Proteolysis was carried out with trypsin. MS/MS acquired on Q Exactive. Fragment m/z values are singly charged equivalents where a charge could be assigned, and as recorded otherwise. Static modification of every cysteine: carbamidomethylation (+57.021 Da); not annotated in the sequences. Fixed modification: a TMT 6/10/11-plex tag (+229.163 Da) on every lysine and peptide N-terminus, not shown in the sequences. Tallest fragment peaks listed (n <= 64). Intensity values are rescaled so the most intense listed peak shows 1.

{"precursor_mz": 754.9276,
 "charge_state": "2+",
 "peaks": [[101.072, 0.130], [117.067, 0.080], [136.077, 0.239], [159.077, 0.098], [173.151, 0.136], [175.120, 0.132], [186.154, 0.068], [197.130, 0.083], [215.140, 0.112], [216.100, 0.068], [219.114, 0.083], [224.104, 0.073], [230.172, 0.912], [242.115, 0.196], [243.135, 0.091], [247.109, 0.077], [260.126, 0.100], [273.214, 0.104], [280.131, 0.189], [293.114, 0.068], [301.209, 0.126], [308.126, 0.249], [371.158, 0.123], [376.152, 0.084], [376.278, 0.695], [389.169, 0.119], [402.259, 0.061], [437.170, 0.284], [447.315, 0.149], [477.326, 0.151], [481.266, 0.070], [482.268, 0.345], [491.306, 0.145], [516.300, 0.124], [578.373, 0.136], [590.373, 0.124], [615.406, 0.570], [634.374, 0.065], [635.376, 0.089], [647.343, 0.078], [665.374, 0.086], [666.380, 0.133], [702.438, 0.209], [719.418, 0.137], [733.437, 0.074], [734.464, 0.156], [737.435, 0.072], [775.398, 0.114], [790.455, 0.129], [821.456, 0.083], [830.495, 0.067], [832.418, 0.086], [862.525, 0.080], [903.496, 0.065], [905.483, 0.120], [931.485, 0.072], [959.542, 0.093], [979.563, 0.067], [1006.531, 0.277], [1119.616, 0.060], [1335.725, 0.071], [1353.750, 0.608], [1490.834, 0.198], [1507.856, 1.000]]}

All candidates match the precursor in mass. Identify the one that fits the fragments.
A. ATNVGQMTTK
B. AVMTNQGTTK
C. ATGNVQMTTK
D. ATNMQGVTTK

The answer is D. Compare the matched b and y ions: 7 for A, 5 for B, 6 for C and 12 for D.

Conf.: almost certain, 99%
Identified fragments: 101.072 [Q immonium] | 230.172 [intact tag] | 273.214 [a1] | 301.209 [b1] | 376.278 [y1] | 402.259 [b2] | 477.326 [y2] | 516.300 [b3] | 578.373 [y3] | 647.343 [b4] | 734.464 [y5] | 775.398 [b5] | 832.418 [b6] | 862.525 [y6] | 903.496 [a7] | 931.485 [b7]